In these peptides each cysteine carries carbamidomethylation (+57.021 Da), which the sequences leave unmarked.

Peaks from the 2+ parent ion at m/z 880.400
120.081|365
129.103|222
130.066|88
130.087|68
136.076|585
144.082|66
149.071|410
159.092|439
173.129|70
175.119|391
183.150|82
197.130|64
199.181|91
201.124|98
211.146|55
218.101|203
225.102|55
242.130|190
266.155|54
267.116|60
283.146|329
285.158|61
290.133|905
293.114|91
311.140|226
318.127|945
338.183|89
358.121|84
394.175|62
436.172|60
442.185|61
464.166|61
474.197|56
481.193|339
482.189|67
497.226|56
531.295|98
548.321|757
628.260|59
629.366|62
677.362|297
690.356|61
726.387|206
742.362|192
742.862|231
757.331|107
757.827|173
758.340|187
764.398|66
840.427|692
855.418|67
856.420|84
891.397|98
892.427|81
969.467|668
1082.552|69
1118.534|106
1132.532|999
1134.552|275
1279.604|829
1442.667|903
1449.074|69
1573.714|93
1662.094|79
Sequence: WMYFYEYEPIYR [0.99]
Modified residues: none; Chemical formula: C88H110N16O21S; Theoretical neutral mass: 1758.7752 Da; Cleavages seen: 10 of 11; Precursor neutral mass: 1758.785 Da; Stretches of unproven order: P9-I10
Peak assignments:
- y8, 1132.532
- b2, 318.127
- a2, 290.133
- y10, 1442.667
- y9, 1279.604
- y4, 548.321
- y6, 840.427
- y7, 969.467
- imm. Y, 136.076
- imm. W, 159.092
- y1, 175.119
- imm. F, 120.081
- b3, 481.193
- internal YF-CO, 283.146
- y5, 677.362
- internal YF, 311.140
- y4-NH3, 531.295
- y11, 1573.714
- internal YE, 293.114
- y2, 338.183
- internal PI-CO, 183.150
- b4, 628.260
- internal PI, 211.146

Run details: This one is from Homo sapiens. Acquired with HCD fragmentation.